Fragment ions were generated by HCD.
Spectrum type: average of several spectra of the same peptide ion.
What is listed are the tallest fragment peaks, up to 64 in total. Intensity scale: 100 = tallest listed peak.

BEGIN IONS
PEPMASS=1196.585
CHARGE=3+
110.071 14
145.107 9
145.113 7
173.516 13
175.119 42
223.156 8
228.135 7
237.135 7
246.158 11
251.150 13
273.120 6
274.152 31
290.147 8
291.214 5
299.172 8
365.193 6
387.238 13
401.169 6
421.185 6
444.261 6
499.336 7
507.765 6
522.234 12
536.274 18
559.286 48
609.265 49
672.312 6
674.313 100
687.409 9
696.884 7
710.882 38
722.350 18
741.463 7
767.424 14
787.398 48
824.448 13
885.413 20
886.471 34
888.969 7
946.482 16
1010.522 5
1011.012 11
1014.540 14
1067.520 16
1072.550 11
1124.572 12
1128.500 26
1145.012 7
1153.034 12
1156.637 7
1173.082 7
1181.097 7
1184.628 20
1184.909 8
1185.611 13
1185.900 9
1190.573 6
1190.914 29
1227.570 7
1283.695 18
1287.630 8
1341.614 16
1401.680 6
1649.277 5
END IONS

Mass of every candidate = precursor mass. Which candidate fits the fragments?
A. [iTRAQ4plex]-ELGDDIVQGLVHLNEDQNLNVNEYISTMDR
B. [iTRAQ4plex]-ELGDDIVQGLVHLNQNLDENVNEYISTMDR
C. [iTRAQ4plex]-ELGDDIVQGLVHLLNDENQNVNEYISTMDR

The answer is A.

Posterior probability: 0.99
Interpreted peaks: Imm-H (110.07); cleaved tag (145.11); y1 (175.12); internal HL-28 (223.16); internal VQ (228.14); internal VH (237.14); a1 (246.16); internal HL (251.15); y2-17 (273.12); b1 (274.15); y2 (290.15); internal QGL (299.17); internal HLN (365.19); b2 (387.24); internal LGDD (401.17); y3 (421.19); b3 (444.26); y4 (522.23); b4 (559.29); y5 (609.27); b5 (674.31); b12(2+) (710.88); y6 (722.35); b13(2+) (767.42); b6 (787.40); b14(2+) (824.45); y7 (885.41); b7 (886.47); b15(2+) (888.97); b16(2+) (946.48); b17(2+) (1010.52); b17(2+) isotope (1011.01); b18(2+) (1067.52); y9 (1128.50); y19(2+) (1153.03); a10 (1156.64); b20(2+) (1181.10); b10 (1184.63); precursor-18(3+) (1190.57); precursor-17(3+) (1190.91); y10 (1227.57); b11 (1283.70); y11 (1341.61); y29-17(2+) (1649.28)